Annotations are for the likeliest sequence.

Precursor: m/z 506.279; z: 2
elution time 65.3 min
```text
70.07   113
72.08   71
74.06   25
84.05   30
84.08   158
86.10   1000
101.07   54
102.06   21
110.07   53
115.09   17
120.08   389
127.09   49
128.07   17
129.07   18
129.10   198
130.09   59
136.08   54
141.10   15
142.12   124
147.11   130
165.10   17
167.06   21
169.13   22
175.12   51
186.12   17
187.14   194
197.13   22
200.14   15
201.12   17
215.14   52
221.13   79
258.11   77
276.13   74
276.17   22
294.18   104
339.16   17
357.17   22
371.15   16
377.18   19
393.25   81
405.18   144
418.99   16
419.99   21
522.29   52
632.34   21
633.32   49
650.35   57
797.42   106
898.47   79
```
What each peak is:
ion	m/z
imm V	72.08
imm T	74.06
imm E-H2O	84.05
imm K-NH3	84.08
imm L/I	86.10
imm Q	101.07
imm E	102.06
imm F	120.08
y1-H2O	129.10
y1-NH3	130.09
y1	147.11
a2	187.14
b2-H2O	197.13
b2	215.14
int. QE	258.11
int. FQ	276.13
y2	294.18
int. TFQ	377.18
y3	393.25
int. FQE	405.18
y4	522.29
y5-H2O	632.34
y5-NH3	633.32
y5	650.35
y6	797.42
y7	898.47
Peptide call: ITFQEVFK [very strong, 99%]
PTMs: none
Elemental formula: C49H74N10O13
Theoretical neutral mass: 1010.5437 Da
Bonds covered: 7 of 7
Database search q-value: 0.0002
From protein: Serine-threonine/tyrosine-protein kinase catalytic domain-containing protein (DPMN_181064, A0A9D4DC44)
Species: Dreissena polymorpha
Measured neutral mass: 1010.543 Da
Order not shown by the fragments: none

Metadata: The sample was prepared from Dreissena polymorpha. Protein cleavage by trypsin. Which instrument? Q Exactive HF.